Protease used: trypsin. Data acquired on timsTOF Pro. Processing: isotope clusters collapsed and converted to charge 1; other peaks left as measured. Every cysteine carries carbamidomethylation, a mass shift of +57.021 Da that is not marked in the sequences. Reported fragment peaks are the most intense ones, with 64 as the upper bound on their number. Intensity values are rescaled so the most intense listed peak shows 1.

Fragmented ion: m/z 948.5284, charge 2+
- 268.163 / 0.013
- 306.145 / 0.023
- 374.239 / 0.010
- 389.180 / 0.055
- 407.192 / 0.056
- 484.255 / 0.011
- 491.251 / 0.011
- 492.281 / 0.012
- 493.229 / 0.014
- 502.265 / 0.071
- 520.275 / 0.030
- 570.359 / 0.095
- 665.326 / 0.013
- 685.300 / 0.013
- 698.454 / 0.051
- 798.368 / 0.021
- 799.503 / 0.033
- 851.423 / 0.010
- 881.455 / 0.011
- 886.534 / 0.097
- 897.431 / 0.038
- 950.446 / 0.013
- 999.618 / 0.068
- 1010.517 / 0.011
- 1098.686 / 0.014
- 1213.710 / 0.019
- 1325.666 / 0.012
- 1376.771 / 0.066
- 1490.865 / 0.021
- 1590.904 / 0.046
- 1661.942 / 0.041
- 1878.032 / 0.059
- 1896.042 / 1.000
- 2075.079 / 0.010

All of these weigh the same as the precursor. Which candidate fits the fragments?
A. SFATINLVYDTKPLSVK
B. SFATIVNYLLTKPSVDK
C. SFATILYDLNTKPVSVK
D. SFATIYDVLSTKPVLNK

SFATIYDVLSTKPVLNK, candidate D.

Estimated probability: 99%
Ions assigned: 374.239 is y3; 570.359 is y5; 698.454 is y6; 799.503 is y7; 886.534 is y8; 999.618 is y9; 1098.686 is y10; 1213.710 is y11; 1376.771 is y12; 1590.904 is y14; 1661.942 is y15; 306.145 is b3; 407.192 is b4; 520.275 is b5; 798.368 is b7; 897.431 is b8; 1010.517 is b9; 389.180 is b4-18; 502.265 is b5-18; 665.326 is b6-18; 492.281 is a5; 1896.042 is precursor; 491.251 is internal-IYDV; 493.229 is internal-TIYD